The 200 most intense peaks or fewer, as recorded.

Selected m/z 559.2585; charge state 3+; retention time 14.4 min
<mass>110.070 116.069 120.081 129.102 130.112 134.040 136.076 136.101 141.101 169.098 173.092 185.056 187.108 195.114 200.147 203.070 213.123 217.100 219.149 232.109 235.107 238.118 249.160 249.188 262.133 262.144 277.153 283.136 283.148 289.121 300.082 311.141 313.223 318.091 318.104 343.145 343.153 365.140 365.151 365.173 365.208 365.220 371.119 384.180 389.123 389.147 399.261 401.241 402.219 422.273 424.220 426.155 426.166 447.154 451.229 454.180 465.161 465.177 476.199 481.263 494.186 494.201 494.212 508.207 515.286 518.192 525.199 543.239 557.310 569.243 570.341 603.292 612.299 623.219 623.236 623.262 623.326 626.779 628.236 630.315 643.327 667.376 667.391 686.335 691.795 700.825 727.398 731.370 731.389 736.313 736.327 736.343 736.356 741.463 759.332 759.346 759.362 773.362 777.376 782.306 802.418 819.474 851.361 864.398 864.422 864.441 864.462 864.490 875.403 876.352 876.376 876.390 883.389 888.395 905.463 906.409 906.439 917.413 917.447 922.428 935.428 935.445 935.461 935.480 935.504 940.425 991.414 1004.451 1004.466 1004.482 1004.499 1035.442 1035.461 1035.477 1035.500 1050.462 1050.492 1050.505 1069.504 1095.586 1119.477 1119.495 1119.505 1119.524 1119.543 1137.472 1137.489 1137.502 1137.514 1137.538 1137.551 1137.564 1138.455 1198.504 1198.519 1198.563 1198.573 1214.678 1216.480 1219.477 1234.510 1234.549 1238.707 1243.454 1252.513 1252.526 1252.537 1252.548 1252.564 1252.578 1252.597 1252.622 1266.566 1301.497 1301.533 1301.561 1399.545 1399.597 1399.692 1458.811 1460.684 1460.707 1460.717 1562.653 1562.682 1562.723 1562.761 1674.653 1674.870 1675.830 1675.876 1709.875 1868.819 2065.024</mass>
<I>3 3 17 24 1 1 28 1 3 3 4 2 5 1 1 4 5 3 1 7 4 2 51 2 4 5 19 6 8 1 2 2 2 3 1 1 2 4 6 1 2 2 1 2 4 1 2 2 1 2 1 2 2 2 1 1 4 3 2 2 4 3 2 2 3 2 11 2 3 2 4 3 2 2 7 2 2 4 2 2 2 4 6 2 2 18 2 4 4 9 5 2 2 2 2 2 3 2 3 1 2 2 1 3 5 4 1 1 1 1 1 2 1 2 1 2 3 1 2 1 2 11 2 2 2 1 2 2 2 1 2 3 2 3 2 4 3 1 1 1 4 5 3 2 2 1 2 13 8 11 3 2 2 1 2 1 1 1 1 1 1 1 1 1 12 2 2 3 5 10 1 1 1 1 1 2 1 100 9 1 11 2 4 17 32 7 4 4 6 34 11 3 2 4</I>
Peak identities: y2 at 262.144, y3 at 365.151, y4 at 494.186, y5 at 623.236, y6 at 736.313, y7 at 864.422, y8 at 935.445, y9 at 1050.492, y10 at 1137.514, y11 at 1252.537, y11^2+ at 626.779, y12 at 1399.597, y13 at 1562.682, b2 at 277.153, b3 at 424.220, y8-H2O at 917.447, y10-H2O at 1119.495, y11-H2O at 1234.549, y12-NH3^2+ at 691.795, b8-H2O at 922.428, b9-H2O at 1035.500, a2 at 249.160, internal YF at 311.141, internal AKI at 313.223, internal YFD at 426.166, internal FDSD at 465.161, immonium F at 120.081, immonium Y at 136.076
Leading candidate: IYFDSDAKIEECKD
ID confidence: secure
Mods: none
Explained intensity: 38%
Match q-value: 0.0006
Source protein: Mucolipin-2 (MCOLN2, Q8IZK6)
Order taken from the database: K13-D14

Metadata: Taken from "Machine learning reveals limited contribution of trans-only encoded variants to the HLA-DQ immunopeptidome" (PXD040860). The sample is from Homo sapiens. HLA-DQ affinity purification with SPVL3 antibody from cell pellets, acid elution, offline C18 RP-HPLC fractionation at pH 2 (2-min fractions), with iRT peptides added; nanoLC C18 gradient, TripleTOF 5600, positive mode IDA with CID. Take into account that no protease digestion was applied to these peptides. The data come from TripleTOF 5600.